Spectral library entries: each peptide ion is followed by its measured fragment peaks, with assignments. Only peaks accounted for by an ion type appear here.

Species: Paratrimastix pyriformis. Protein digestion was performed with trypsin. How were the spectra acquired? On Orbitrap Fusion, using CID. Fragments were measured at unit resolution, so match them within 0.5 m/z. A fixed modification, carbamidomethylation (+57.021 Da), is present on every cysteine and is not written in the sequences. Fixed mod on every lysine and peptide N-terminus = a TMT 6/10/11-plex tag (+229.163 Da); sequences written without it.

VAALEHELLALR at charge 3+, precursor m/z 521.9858
426.0 = 0.78 b6 2+ or y7 2+;
471.2 = 0.59 b3;
490.4 = 1.00 b7 2+;
546.7 = 0.77 b8 2+;
585.3 = 0.39 y5;
638.7 = 0.15 b10 2+;
713.4 = 0.34 b5;
714.3 = 0.36 y6;
715.4 = 0.13 y6 13C;
979.5 = 0.19 b7
Match probability: 0.99